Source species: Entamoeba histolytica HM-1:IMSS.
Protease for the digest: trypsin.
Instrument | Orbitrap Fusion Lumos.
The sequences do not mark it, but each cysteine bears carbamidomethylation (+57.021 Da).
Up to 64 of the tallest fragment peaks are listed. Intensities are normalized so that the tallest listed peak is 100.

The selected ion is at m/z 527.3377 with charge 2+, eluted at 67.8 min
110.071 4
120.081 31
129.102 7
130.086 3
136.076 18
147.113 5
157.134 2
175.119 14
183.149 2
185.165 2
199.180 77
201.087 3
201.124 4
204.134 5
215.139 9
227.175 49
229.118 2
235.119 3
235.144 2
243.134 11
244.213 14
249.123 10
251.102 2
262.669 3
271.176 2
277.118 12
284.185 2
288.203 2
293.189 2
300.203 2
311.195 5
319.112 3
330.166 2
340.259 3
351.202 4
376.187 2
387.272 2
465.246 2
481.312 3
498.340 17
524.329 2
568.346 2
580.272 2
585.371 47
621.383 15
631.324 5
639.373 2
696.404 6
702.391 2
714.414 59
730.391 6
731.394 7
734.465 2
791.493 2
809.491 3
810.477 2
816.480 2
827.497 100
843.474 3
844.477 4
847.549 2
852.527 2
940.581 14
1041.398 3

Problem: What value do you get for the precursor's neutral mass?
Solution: Taking the proton mass 1.00728 off the m/z and then multiplying by 2 gives 1052.661 Da.

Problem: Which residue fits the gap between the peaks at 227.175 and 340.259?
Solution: The interval measures 113.084 and matches leucine or isoleucine (L/I), residue mass 113.084.

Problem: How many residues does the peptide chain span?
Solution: The peptide has 9 residues.

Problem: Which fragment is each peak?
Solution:
y1 +R 175.119
y2 +I 288.203
y4 +PI 498.340
y5 +S 585.371
y5^2 293.189
y6 +E 714.414
y7 +L 827.497
y8 +L 940.581
b2 +LL 227.175
b3 +L 340.259
y2-17 271.176
y4-17 481.312
y5-17 568.346
y5-18^2 284.185
y6-18 696.404
y7-18 809.491
y7-17 810.477
a2 199.180
internal LE-28 215.139
internal LE 243.134
internal LES 330.166

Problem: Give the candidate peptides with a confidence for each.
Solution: LLLESPIIR
Confidence: 99%

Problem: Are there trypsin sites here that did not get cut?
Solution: No missed cleavages.